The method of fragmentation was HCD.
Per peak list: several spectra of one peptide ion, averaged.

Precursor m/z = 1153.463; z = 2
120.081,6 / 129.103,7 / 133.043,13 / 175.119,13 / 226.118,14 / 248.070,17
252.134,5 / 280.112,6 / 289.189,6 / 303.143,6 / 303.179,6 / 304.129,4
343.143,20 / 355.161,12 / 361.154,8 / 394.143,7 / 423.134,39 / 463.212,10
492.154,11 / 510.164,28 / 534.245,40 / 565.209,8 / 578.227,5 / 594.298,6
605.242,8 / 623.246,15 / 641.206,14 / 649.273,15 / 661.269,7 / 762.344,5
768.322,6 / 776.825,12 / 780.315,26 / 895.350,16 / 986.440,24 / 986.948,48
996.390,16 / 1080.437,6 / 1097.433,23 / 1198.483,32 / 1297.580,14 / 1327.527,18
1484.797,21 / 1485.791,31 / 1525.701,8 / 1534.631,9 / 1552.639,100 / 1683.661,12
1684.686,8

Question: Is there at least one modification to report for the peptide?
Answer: Yes, namely carbamidomethylation on C3 and carbamidomethylation on C17.

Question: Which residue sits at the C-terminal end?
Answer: R, arginine.

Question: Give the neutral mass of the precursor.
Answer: From (m/z − 1.00728) × 2 we get 2304.911 Da.

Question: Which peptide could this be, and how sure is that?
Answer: ISC[Carbamidomethyl]FDMPQETTTDMDAC[Carbamidomethyl]QR (very high)

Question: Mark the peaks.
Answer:
mz,ion
120.081,imm(F)
133.043,imm(C(cam))
175.119,y1
226.118,internal PQ
248.070,internal SC[Carbamidomethyl]
303.179,y2
343.143,b3-H2O
355.161,internal PQE
361.154,b3
394.143,internal FDM
423.134,internal C[Carbamidomethyl]FD
463.212,y3
510.164,internal SC[Carbamidomethyl]FD
534.245,y4
605.242,b5-H2O
623.246,b5
649.273,y5
776.825,y13²⁺
780.315,y6
895.350,y7
996.390,y8
1097.433,y9
1198.483,y10
1327.527,y11
1534.631,y13-H2O
1552.639,y13

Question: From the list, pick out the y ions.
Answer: y1, y2, y3, y4, y5, y6, y7, y8, y9, y10, y11 and y13.